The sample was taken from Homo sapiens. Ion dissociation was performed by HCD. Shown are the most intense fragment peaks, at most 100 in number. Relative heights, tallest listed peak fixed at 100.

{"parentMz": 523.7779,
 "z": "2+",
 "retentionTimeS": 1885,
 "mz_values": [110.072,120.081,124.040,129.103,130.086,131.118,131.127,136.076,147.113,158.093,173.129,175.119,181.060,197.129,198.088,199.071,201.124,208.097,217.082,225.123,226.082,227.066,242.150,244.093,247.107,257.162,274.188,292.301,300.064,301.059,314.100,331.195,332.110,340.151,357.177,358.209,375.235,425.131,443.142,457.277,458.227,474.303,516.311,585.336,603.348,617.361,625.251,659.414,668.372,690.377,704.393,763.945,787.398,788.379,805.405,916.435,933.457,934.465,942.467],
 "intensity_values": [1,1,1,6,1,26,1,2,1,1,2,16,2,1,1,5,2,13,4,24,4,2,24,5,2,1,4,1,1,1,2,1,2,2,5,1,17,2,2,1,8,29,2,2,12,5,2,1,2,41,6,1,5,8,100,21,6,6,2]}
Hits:
1. LQDSEVTVR (high)
Modified residues: none; Elemental formula: C43H75N13O17; Calculated monoisotopic mass: 1045.5404 Da; Backbone bonds with an ion: 8 of 8; Protein match: Metallophosphoesterase domain-containing protein 1 (MPPED1, O15442); Order taken from the database: none
Ions assigned: {"158.093": "y1-NH3", "173.129": "internal VT-CO", "175.119": "y1", "199.071": "internal SE-H2O", "201.124": "internal VT", "217.082": "internal SE", "225.123": "b2-NH3", "242.150": "b2", "244.093": "internal QD", "257.162": "y2-NH3", "274.188": "y2", "314.100": "internal DSE-H2O", "332.110": "internal DSE", "340.151": "b3-NH3", "357.177": "b3", "358.209": "y3-NH3", "375.235": "y3", "457.277": "y4-NH3", "458.227": "y8-H2O²⁺", "474.303": "y4", "585.336": "y5-H2O", "603.348": "y5", "690.377": "y6", "787.398": "y7-H2O", "788.379": "y7-NH3", "805.405": "y7", "916.435": "y8-NH3", "933.457": "y8", "934.465": "y8 M+1"}